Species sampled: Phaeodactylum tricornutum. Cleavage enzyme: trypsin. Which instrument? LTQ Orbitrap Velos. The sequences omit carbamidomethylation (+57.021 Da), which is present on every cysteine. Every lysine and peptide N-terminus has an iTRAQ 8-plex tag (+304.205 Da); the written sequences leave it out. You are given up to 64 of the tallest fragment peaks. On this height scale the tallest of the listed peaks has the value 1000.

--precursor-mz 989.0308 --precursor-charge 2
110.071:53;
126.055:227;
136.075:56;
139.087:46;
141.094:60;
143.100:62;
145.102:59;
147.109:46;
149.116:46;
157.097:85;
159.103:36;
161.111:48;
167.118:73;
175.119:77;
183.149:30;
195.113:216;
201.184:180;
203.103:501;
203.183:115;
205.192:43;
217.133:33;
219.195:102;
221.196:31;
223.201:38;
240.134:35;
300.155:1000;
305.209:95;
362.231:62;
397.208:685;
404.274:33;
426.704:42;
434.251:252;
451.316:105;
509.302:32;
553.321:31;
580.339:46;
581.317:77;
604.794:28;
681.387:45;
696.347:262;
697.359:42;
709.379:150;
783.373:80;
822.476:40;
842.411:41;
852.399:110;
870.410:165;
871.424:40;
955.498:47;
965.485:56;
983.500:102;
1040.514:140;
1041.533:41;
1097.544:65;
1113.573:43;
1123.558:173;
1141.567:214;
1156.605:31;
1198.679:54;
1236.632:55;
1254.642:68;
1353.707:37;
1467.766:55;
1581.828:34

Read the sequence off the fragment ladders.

The 2+ precursor at m/z 989.0308 corresponds to a neutral mass of 1976.047 Da.

y ladder (C-terminus first), start = water + proton (19.018):
y2 203.103: +184.085 = a gap that may be P + S (this step gives no order)
y3 300.155: +97.052 = P
y4 397.208: +97.053 = P
Whole peptide (MH+) minus the last y ion: 1579.85 = a gap (residues unknown)

With a proton (1.007) as the starting point, the b ladder from the N-terminus reads:
b1 434.251: +433.244 = E with the terminal +304.21
b2 581.317: +147.066 = F
b3 696.347: +115.030 = D
b4 783.373: +87.026 = S
b5 870.410: +87.037 = S
b6 983.500: +113.090 = L/I
b7 1040.514: +57.014 = G
b8 1141.567: +101.053 = T
b9 1254.642: +113.075 = L/I
b10 1353.707: +99.065 = V
b11 1467.766: +114.059 = N

Between the cleavages of b 1467.766 and y 397.208, by the precursor mass: 113.09 = L/I

These steps get as far as EFDSSLGTLVNLPP<gap 184.085>, leaving the gaps open. Leu and Ile weigh the same, so both are written L.

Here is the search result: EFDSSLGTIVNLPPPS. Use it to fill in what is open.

Gap 184.085 -> PS (184.085)
Its calculated mass is 1976.041 Da, and the precursor gives 1976.047.

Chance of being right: 99%
Explained peaks: 167.118: int. PP-CO, 195.113: int. PP, 203.103: y2, 300.155: y3, 305.209: intact tag, 397.208: y4, 434.251: b1, 553.321: a2, 581.317: b2, 696.347: b3, 783.373: b4, 842.411: a5, 852.399: b5-H2O, 870.410: b5, 955.498: a6, 965.485: b6-H2O, 983.500: b6, 1040.514: b7, 1113.573: a8, 1123.558: b8-H2O, 1141.567: b8, 1236.632: b9-H2O, 1254.642: b9, 1353.707: b10, 1467.766: b11